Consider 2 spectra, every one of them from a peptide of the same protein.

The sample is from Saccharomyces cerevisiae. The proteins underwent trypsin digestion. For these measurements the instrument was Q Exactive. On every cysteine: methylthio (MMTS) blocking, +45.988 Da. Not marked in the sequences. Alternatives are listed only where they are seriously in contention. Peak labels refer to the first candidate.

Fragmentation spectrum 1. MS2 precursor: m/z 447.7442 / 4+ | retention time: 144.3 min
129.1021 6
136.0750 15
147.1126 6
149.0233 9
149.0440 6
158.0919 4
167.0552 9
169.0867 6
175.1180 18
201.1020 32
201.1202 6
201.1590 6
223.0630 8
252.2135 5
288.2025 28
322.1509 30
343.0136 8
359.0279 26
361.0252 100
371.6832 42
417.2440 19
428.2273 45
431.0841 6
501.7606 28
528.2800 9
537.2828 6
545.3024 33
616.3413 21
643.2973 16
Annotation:
175.12 y1 +R
288.20 y2 +L
417.24 y3 +E
545.30 y4 +Q
616.34 y5 +A
643.30 b5
322.15 b5++
371.68 b6++ +V
428.23 b7++ +L
501.76 b8++ +F
537.28 b9++ +A
158.09 y1-NH3
528.28 y4-NH3
Best match: RSDFHVLFAVAQELR (prob. 99%)

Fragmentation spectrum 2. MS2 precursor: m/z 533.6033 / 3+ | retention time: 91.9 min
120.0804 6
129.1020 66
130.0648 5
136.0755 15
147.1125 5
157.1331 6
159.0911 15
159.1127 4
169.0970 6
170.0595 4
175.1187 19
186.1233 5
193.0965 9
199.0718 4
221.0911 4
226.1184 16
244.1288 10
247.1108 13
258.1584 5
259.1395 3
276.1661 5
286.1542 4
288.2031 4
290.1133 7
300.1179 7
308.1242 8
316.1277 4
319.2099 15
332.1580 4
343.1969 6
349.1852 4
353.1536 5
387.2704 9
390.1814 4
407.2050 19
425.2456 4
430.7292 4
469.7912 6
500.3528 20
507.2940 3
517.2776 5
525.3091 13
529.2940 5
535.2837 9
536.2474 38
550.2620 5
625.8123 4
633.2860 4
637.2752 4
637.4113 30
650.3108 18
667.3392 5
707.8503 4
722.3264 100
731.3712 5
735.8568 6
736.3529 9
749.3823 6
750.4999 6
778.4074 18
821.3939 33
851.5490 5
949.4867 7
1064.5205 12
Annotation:
175.12 y1 +R
276.17 y2 +T
407.21 y3 +M
536.25 y4 +E
722.33 y5 +W
821.39 y6 +V
949.49 y7 +K
1064.52 y8 +D
625.81 y10++ +SV
735.86 y12++ +GY
186.12 b2 +KG
349.19 b3 +Y
535.28 b5 +SV
650.31 b6 +D
778.41 b7 +K
258.16 y2-H2O
259.14 y2-NH3
390.18 y3-NH3
353.15 y5-NH3++
169.10 b2-NH3
332.16 b3-NH3
517.28 b5-H2O
633.29 b6-NH3
430.73 b8-NH3++
507.29 a5
193.10 int. GY-CO
221.09 int. GY
244.13 int. DK
286.15 int. VW
290.11 int. GYS-H2O
308.12 int. GYS
316.13 int. WE
343.20 int. VDK
136.08 imm(Y)
159.09 imm(W)
736.35 y12++ iso1
Best match: KGYSVDKVWEMTR (prob. 99%)

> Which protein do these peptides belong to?
Multifunctional protein URA2 (URA2, P07259).